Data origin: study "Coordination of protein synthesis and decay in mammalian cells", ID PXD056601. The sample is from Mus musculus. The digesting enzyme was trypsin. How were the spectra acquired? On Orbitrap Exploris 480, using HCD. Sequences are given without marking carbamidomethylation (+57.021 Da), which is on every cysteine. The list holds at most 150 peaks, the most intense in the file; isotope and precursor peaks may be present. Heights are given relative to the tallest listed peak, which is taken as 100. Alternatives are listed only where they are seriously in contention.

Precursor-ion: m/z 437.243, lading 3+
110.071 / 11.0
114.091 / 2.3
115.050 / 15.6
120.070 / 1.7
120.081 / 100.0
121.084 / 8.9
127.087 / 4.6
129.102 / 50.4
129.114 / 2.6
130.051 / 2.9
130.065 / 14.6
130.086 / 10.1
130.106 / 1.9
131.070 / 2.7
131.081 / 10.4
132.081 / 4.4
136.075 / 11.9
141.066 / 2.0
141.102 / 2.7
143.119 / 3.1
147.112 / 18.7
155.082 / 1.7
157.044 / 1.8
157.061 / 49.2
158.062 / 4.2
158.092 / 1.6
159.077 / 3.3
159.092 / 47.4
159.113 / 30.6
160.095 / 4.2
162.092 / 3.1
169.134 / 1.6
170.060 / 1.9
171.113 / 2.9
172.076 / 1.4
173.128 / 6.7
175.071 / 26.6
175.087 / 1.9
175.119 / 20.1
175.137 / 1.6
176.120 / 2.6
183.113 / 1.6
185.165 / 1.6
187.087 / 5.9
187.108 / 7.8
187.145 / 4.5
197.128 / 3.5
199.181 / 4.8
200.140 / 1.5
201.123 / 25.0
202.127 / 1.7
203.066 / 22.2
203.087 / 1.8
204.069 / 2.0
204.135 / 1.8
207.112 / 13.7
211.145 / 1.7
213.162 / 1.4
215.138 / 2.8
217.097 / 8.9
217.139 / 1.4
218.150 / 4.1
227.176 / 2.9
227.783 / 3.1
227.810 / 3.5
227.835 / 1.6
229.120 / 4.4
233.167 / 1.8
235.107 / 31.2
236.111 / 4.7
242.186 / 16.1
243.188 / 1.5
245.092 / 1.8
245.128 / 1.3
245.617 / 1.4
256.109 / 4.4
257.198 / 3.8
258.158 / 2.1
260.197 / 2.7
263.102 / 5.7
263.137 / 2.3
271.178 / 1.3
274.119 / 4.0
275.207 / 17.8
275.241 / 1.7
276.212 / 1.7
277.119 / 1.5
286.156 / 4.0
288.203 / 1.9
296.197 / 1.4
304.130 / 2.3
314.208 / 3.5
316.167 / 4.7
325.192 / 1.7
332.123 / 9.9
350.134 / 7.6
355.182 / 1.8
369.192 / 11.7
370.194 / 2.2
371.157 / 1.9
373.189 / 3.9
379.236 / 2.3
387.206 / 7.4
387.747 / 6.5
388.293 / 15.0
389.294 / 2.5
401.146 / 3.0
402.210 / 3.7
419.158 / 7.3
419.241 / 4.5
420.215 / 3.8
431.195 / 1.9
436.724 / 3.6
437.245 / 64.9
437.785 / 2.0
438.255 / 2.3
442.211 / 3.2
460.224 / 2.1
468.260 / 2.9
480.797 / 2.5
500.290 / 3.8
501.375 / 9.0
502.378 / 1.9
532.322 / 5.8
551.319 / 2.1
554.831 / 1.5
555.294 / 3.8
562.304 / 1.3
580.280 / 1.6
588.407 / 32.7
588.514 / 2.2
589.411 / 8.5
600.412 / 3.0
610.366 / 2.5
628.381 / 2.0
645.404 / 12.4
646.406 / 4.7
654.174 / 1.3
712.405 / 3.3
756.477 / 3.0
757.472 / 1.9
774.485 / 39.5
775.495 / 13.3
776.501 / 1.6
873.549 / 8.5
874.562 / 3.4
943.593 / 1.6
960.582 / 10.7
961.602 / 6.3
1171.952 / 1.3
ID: SDFSVWSILKK - confident, 99%
PTMs: none; Monoisotopic mass: 1308.7078 Da; Explained intensity: 66%; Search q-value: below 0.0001; Source protein: Oxysterol-binding protein-related protein 2 (Osbpl2, Q8BX94); Location: 72-82; Neutral mass: 1308.707 Da; Order not shown by the fragments: S1-D2
Fragment assignments:
147.11 → y1
275.21 → y2
388.29 → y3
501.38 → y4
588.41 → y5
774.49 → y6
387.75 → y6(2+)
873.55 → y7
960.58 → y8
480.80 → y8(2+)
203.07 → b2
350.13 → b3
129.10 → y1-18
130.09 → y1-17
257.20 → y2-18
756.48 → y6-18
379.24 → y6-17(2+)
332.12 → b3-18
419.16 → b4-18
175.07 → a2
437.25 → precursor(3+)
159.11 → SV-28 internal
173.13 → SI-28 internal
183.11 → SI-18 internal
187.11 → SV internal
199.18 → IL-28 internal
201.12 → SI internal
207.11 → FS-28 internal
217.10 → FS-18 internal
227.18 → IL internal
235.11 → FS internal
242.19 → LK internal
256.11 → WS-18 internal
258.16 → VW-28 internal
263.10 → DF internal
274.12 → WS internal
286.16 → VW internal
296.20 → SIL-18 internal
314.21 → SIL internal
373.19 → SVW internal
120.08 → imm F
159.09 → imm W
121.08 → imm F M+1
160.10 → imm W M+1
202.13 → SI internal M+1
204.07 → b2 M+1
236.11 → FS internal M+1
243.19 → LK internal M+1
276.21 → y2 M+1
389.29 → y3 M+1
502.38 → y4 M+1
589.41 → y5 M+1
775.50 → y6 M+1
776.50 → y6 M+2